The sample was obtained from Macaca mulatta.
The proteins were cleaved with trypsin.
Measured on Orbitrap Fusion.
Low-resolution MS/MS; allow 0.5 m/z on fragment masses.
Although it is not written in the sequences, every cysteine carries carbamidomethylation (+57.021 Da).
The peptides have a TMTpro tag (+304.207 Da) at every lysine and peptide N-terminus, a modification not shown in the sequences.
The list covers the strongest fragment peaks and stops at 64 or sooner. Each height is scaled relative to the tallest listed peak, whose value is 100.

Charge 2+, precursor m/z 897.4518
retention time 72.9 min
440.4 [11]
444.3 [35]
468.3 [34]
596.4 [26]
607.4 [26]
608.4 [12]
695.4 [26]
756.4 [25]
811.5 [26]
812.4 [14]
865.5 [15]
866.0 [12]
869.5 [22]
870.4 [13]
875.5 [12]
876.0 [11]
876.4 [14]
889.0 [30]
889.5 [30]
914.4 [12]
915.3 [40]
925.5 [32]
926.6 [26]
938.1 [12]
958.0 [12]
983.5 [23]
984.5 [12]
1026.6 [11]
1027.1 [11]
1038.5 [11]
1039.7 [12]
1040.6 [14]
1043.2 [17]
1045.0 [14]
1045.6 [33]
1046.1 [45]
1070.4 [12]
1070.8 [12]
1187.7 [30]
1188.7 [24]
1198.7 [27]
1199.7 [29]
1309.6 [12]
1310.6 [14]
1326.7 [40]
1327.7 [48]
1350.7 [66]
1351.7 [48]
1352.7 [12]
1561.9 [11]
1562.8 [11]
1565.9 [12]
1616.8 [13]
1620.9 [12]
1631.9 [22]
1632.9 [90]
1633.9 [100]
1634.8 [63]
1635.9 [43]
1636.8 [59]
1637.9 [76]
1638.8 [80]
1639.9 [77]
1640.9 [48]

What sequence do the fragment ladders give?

Taking the precursor at m/z 897.4518 with its charge of 2+, we get a neutral mass of 1792.889 Da.

Here is the y series, read from the C-terminus and starting from water plus a proton (19.018):
y? 444.3: +425.3 = an unassigned stretch
y? 607.4: +163.1 = Y
y? 811.5: +204.1 = a gap, perhaps F + G, or G + M(+15.99)
y? 925.5: +114.0 = N
y? 1038.5: +113.0 = L/I
y? 1198.7: +160.2 = C(+57.02)
y? 1326.7: +128.0 = Q
Subtract the last y ion from the whole peptide (MH+): 467.2 = Y with the terminal +304.21

b ions read from the N-terminal end; the starting point is a proton (1.007):
b1 468.3: +467.3 = Y with the terminal +304.21
b2 596.4: +128.1 = Q
b3 756.4: +160.0 = C(+57.02)
b4 869.5: +113.1 = L/I
b5 983.5: +114.0 = N
b6 1040.6: +57.1 = G
b7 1187.7: +147.1 = F
b8 1350.7: +163.0 = Y
Last b -> MH+ - H2O (whole peptide): 425.2 = an unassigned stretch

That gives YQCLNGFY(425.3 Da); these steps do not settle the rest. Each L may be isoleucine.

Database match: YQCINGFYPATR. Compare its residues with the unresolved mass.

425.3: PATR, 425.239 by calculation
Whole peptide: calculated 1792.889 Da, measured 1792.889.

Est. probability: 0.99
Marked peaks: {"y4": 444.3, "y5": 607.4, "y7": 811.5, "y8": 925.5, "y9": 1038.5, "y10": 1198.7, "y11": 1326.7, "b1": 468.3, "b2": 596.4, "b3": 756.4, "b4": 869.5, "b5": 983.5, "b6": 1040.6, "b7": 1187.7, "b8": 1350.7, "y11-NH3": 1309.6, "a1": 440.4, "y5 13C": 608.4, "y7 13C": 812.4, "b4 13C": 870.4, "b5 13C": 984.5, "b7 13C": 1188.7, "b8 13C": 1351.7}